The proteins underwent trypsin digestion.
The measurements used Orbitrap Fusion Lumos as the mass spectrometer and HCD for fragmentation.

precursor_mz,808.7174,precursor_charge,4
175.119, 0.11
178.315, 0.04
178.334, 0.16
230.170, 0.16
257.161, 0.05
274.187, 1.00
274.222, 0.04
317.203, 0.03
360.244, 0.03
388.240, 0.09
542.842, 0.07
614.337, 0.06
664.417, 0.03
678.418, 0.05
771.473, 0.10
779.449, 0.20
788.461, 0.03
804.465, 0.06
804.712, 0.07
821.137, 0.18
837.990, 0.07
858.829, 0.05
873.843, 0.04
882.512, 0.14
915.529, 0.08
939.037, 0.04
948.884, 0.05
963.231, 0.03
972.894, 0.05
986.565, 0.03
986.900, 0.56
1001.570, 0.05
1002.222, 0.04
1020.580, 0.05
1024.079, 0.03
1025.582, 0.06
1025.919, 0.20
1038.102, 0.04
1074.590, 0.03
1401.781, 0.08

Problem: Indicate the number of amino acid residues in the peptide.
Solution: Length: 24 residues.

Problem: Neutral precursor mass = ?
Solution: Evaluating 4 × (m/z − 1.00728) gives 3230.840 Da.

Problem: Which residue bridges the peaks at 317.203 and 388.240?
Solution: The peaks are 71.037 apart, matching alanine (A) with residue mass 71.037.

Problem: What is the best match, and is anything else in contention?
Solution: (tmt)-SAPELK(tmt)TGISDVFAK(tmt)NDLAVVDVR
Confidence: 99%

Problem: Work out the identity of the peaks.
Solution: y1 (175.119); whole tag (230.170); y2-NH3 (257.161); y2 (274.187); b1 (317.203); a2 (360.244); b2 (388.240); b6++ (542.842); b4 (614.337); b9++ (678.418); y7 (771.473); b11++ (779.449); y12++ (788.461); p-NH3++++ (804.465); p-NH3++++ 13C (804.712); b17+++ (821.137); y13++ (837.990); b18+++ (858.829); b19+++ (882.512); b20+++ (915.529); y22+++ (948.884); y16-H2O++ (986.565); b22+++ (986.900); y17++ (1024.079); y18++ (1074.590)